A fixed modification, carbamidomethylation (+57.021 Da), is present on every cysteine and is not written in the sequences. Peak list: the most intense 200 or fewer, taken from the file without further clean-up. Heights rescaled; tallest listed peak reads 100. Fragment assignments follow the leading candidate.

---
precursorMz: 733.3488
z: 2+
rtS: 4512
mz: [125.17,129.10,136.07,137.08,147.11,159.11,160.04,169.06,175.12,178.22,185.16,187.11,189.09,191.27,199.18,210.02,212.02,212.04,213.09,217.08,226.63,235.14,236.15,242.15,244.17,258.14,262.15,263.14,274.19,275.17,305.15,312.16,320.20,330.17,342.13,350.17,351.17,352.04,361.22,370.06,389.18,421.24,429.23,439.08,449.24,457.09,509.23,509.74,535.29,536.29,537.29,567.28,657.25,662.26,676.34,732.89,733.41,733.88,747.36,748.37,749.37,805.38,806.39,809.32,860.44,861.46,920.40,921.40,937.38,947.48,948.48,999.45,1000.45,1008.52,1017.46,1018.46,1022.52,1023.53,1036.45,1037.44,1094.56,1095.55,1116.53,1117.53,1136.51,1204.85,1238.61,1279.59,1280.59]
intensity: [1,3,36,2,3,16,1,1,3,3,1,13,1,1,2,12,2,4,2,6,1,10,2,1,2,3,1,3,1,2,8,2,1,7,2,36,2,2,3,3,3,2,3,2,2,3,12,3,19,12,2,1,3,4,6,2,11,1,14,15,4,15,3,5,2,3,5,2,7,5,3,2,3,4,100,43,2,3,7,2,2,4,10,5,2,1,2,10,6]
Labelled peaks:
  175.12 y1 +R
  262.15 y2 +S
  361.22 y3 +V
  676.34 y5 +WE
  805.38 y6 +E
  920.40 y7 +D
  1017.46 y8 +P
  509.23 y8(2+)
  1116.53 y9 +V
  1279.59 y10 +Y
  187.11 b2 +SV
  350.17 b3 +Y
  449.24 b4 +V
  999.45 y8-H2O
  159.11 a2
  421.24 a4
  213.09 int. PD
  235.14 int. VY-CO
  263.14 int. VY
  312.16 int. VPD
  342.13 int. PDE
  657.25 int. PDEWE
  136.07 Y immonium
  137.08 Y immonium 13C
  236.15 int. VY-CO 13C
  351.17 b3 13C
  509.74 y8(2+) 13C
  806.39 y6 13C
  921.40 y7 13C
  1018.46 y8 13C
  1117.53 y9 13C
  1280.59 y10 13C
ID: SVYVPDEWEVSR (99%)
Theoretical neutral mass: 1464.6885 Da | Matched intensity: 62% | Bonds covered: 9 of 11 | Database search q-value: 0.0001 | Protein's organism: Homo sapiens | Cleavage: one end was not made by the enzyme | Residues the ladder does not order: S1-V2, W8-E9

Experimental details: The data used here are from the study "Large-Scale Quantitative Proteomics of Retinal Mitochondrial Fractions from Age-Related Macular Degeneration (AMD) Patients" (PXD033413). Sample origin: Homo sapiens. The sample: material: retinal pigment epithelium, organelle-enriched fraction; clinical group: early AMD (Minnesota Grading System stage 2). The proteins underwent trypsin digestion. Measurements were performed with Orbitrap Fusion Lumos as the instrument.